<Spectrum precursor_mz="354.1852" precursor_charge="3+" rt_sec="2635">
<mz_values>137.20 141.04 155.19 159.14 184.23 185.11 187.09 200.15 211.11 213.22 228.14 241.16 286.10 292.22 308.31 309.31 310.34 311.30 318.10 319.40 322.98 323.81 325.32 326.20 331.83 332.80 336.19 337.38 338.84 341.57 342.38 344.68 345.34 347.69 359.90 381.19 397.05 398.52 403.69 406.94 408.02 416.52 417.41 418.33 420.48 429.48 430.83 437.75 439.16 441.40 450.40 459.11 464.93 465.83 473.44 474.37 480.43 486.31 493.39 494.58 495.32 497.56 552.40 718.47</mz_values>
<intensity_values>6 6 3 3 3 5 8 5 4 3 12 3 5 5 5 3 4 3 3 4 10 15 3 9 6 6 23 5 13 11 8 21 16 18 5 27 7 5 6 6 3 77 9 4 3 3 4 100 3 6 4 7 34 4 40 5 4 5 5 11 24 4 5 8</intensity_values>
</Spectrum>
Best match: ADIDGLHPGR(+10.01) - 0.99
Modifications: a heavy SILAC label on R10
Formula: C38[13C]6H71N11[15N]4O15
Explained intensity: 26%
Stretches of unproven order: G5-G9
Identified fragments:
185.11 → y1
187.09 → b2
323.81 → y6²⁺
381.19 → y7²⁺
437.75 → y8²⁺
495.32 → y9²⁺

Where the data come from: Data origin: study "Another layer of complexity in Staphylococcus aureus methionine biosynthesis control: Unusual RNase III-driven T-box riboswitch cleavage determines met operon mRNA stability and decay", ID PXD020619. The sample was sourced from Staphylococcus aureus subsp. aureus str. Newman. Peptides were produced with trypsin as the protease. MS/MS fragmentation: CID. MS2 resolution: low (0.5 m/z tolerance).